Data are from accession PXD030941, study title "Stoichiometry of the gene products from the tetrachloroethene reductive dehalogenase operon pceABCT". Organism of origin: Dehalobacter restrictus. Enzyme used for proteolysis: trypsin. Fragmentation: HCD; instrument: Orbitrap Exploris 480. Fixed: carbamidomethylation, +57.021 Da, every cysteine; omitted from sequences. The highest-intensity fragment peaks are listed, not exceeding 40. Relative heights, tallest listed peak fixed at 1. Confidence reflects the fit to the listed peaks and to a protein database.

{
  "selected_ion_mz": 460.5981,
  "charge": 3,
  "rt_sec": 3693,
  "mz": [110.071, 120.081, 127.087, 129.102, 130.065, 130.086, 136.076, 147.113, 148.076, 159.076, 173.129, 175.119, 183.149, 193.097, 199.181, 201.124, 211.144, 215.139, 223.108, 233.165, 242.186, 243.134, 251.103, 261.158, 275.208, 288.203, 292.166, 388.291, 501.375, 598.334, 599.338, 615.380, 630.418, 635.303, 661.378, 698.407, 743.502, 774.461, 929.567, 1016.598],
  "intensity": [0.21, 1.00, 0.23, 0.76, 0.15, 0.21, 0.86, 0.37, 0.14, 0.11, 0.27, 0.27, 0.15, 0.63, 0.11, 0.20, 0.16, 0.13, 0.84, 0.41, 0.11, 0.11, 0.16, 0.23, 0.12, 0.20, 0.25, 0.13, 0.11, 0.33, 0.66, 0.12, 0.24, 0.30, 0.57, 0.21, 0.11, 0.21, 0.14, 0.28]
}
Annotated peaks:
147.11 y1 +K
275.21 y2 +K
388.29 y3 +L
501.38 y4 +I
630.42 y5 +E
743.50 y6 +I
929.57 y8 +DA
1016.60 y9 +S
201.12 b2 +LS
129.10 y1-18
130.09 y1-17
173.13 a2
136.08 imm Y
ID: LSYSDAIEILKK
Confidence in the match: very strong, 99%
PTMs: none; Theoretical neutral mass: 1378.7708 Da; Mass error: +1.2 ppm; Share of listed intensity explained: 32%; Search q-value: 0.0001; Source protein: Asparagine--tRNA ligase (asnS, A0A857DM13); Organism: Dehalobacter restrictus; Measured neutral mass: 1378.772 Da